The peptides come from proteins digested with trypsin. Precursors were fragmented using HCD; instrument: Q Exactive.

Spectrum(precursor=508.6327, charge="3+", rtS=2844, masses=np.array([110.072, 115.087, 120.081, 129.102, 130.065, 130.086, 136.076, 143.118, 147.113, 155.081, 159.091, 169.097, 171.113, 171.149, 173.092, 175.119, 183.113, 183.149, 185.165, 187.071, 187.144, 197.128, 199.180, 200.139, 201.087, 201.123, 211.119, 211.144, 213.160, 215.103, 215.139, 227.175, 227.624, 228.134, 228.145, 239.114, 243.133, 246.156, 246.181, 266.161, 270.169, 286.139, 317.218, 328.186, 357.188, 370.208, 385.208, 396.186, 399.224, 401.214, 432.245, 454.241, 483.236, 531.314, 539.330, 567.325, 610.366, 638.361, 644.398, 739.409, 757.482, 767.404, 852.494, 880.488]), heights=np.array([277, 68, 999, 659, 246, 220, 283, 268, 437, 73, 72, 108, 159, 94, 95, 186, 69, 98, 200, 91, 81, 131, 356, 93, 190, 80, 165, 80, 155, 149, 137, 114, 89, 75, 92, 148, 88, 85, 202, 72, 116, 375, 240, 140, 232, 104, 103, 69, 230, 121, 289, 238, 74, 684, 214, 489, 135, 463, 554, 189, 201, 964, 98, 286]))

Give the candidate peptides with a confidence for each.
AREPLAELIVDAVK - confident, 99%

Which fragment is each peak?
- 767.404: b7+
- 531.314: y5+
- 129.102: y1-H2O+
- 644.398: y6+
- 567.325: b5+
- 638.361: b6+
- 147.113: y1+
- 286.139: internal VDA
- 199.180: internal LI-CO
- 432.245: y4+
- 880.488: b8+
- 143.118: internal AV-CO
- 317.218: y3+
- 454.241: b4+
- 357.188: b3+
- 399.224: internal IVDA
- 130.086: y1-NH3+
- 539.330: a5+
- 246.181: y2+
- 757.482: y7+
- 185.165: internal IV-CO
- 201.087: internal AE
- 739.409: a7+
- 211.119: b2-NH3+
- 171.113: internal AV
- 213.160: internal IV
- 215.103: internal VD
- 328.186: internal IVD
- 215.139: internal EL-CO
- 610.366: a6+
- 227.175: internal LI
- 385.208: internal VDAV
- 183.149: internal PL-CO
- 852.494: a8+
- 173.092: internal AE-CO
- 228.145: b2+
- 187.071: internal DA
- 227.624: b4++
- 243.133: internal EL
- 211.144: internal PL
- 266.161: y5++

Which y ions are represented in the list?
y1, y2, y3, y4, y5, y6 and y7.

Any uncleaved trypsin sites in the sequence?
1, C-terminal to R2.